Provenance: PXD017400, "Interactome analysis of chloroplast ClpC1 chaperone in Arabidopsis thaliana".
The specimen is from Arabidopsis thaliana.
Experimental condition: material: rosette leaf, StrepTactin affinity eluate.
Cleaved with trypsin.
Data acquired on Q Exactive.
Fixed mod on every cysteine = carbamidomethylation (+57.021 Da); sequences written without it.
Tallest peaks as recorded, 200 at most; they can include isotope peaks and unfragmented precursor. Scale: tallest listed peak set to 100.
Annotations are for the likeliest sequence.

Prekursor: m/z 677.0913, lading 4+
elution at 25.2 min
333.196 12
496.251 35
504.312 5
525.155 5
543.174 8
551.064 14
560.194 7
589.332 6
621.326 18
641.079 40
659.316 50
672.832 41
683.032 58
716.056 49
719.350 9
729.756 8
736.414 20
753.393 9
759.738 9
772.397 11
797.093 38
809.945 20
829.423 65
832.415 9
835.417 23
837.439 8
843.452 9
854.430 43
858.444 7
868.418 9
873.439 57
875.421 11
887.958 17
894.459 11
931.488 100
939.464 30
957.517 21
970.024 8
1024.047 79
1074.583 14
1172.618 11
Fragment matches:
y4: 496.251
y5 +Y: 659.316
y6 +L: 772.397
y7 +G: 829.423
y8 +K: 957.517
y13^2: 809.945
y15^2 +GV: 887.958
y16^2 +S: 931.488
y16^3: 621.326
y18^2 +GK: 1024.047
y18^3: 683.032
y19^3 +V: 716.056
y21^3 +NE: 797.093
y22^3 +D: 835.417
y23^3 +G: 854.430
y23^4: 641.079
y24^3 +G: 873.439
b6: 560.194
b6-NH3: 543.174
p-NH3^4: 672.832
Potential peptides:
1) SGGDNEVGKSGVFRQVMKGLYYGTR (confident, 99%)
Modifications: none
Calculated monoisotopic mass: 2704.3391 Da
Precursor mass error: -1.1 ppm
Matched intensity: 78%
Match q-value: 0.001
Protein's organism: Arabidopsis thaliana
Stretches of unproven order: N5-E6, G8-K9, G11-V12, F13-M17, Y22-R25